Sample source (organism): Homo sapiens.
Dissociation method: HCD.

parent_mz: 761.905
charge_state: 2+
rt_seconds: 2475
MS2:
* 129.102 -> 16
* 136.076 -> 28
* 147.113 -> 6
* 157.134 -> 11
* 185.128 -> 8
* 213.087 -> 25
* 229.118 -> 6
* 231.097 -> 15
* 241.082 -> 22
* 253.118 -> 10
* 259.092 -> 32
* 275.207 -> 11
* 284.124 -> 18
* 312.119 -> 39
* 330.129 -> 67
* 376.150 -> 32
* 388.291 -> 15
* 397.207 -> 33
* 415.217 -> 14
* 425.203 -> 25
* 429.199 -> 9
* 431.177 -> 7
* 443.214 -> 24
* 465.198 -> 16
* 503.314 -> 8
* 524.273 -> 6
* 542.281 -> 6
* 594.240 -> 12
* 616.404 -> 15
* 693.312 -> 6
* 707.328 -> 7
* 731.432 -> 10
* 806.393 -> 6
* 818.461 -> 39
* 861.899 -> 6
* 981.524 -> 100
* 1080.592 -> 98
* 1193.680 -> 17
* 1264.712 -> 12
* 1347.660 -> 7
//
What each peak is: y1 = 147.113, y2 = 275.207, y3 = 388.291, y4 = 503.314, y5 = 616.404, y6 = 731.432, y7 = 818.461, y8 = 981.524, y9 = 1080.592, y10 = 1193.680, y11 = 1264.712, b2 = 259.092, b3 = 330.129, b4 = 443.214, b5 = 542.281, y1-H2O = 129.102, b2-H2O = 241.082, b3-H2O = 312.119, b4-H2O = 425.203, b5-H2O = 524.273, a2 = 231.097, a4 = 415.217, AI-CO internal = 157.134, AI internal = 185.128, DI internal = 229.118, SDID internal = 431.177, VYSD internal = 465.198, Imm-Y = 136.076
Putative peptide: EEAIVYSDIDLKK, near certain, 99%
Mods: none
Formula: C68H111N15O24
Theoretical neutral mass: 1521.7926 Da
Explained intensity: 80%
Backbone bonds with an ion: 11 of 12
From protein: Omega-amidase NIT2 (NIT2, Q9NQR4)
Residues: 238-250
Protein's organism: Homo sapiens
Order taken from the database: none